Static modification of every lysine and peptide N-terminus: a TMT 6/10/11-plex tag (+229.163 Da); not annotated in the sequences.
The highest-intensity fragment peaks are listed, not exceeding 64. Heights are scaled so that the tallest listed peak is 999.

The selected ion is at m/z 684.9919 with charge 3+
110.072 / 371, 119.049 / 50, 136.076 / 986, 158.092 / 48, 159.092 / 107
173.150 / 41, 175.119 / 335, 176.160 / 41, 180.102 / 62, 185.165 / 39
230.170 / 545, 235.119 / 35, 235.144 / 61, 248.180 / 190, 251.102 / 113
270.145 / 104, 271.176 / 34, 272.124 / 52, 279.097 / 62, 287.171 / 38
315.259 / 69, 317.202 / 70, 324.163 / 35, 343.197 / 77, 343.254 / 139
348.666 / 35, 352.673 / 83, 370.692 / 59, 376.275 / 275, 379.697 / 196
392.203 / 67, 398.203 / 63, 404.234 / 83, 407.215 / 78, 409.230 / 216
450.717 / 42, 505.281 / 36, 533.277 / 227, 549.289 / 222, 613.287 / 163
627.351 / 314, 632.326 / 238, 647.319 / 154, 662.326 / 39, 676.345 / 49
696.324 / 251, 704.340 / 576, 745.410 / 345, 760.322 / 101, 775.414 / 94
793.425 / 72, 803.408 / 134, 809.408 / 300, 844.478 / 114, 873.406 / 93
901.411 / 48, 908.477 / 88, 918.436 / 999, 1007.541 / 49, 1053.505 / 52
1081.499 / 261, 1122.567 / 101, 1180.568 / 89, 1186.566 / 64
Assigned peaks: Imm-H 110.072; Imm-Y 136.076; y1-NH3+ 158.092; y1+ 175.119; cleaved tag 230.170; int PH 235.119; int DY-CO 251.102; int GVD 272.124; int DY 279.097; b1+ 317.202; y3-NH3+ 392.203; b2+ 404.234; y3+ 409.230; a3+ 505.281; b3+ 533.277; y5-CH4SO+ 549.289; y5+ 613.287; b4+ 647.319; a5+ 676.345; y6-CH4SO+ 696.324; b5+ 704.340; y6+ 760.322; a6+ 775.414; b6+ 803.408; y7-CH4SO+ 809.408; y7+ 873.406; b7-NH3+ 901.411; y8-CH4SO+ 908.477; b7+ 918.436; a8+ 1053.505; b8+ 1081.499; b9+ 1180.568; y10-CH4SO+ 1186.566
Plausible peptides:
1. SSENGVDYVIM[Oxidation]GM[Oxidation]PHR 99%
PTMs: oxidation on M11 and oxidation on M13; Calculated monoisotopic mass: 2051.9608 Da; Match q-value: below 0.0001; Protein's organism: Equus caballus; Observed mass: 2051.954 Da; Residues the ladder does not order: G12-M13, P14-H15

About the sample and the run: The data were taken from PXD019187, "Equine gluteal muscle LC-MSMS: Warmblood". The biological material was derived from Equus caballus. Sample conditions: strain: Warmblood; material: gluteus medius muscle; mixed groups: myofibrillar myopathy and control horses in one TMT10 set; extract: RIPA buffer protein extract, tryptic peptides. The protease used was trypsin. Data were collected on Q Exactive HF.